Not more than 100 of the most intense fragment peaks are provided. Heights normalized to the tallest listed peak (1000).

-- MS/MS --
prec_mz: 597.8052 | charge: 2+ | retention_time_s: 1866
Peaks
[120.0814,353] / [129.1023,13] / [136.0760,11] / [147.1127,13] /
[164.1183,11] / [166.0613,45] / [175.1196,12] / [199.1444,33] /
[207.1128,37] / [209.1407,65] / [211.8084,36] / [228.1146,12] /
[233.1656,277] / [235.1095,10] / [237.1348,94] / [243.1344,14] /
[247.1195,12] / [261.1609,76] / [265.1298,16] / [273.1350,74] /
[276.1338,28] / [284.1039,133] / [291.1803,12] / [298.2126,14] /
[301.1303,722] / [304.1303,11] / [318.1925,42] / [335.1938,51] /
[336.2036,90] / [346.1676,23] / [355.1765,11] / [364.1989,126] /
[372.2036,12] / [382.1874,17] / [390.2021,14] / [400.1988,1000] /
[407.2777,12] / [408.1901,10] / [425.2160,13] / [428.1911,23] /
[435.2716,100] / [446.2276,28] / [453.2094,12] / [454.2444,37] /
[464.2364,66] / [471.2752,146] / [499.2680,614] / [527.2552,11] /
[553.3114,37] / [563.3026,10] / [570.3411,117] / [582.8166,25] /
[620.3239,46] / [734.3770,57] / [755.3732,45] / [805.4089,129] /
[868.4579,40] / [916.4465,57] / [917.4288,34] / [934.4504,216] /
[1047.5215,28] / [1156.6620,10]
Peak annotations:
147.1127  y1
335.1938  y3
464.2364  y4
563.3026  y5
620.3239  y6
734.3770  y7
805.4089  y8
934.4504  y9
1047.5215  y10
261.1609  b2
390.2021  b3
129.1023  y1-H2O
446.2276  y4-H2O
916.4465  y9-H2O
917.4288  y9-NH3
233.1656  a2
120.0814  F immonium
Proposed peptide: FLEANGVESTK
Match confidence: 0.99
Molecular formula: C52H83N13O19
Calculated mass: 1193.5928 Da
Matched intensity: 27%
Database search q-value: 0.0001
Taxon: Brucella abortus

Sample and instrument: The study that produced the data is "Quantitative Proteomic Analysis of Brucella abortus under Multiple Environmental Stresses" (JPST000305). Species: Brucella abortus. Experimental condition: strain: 104-M; material: cells. Proteins were cut into peptides with trypsin. The measurements were made on Q Exactive.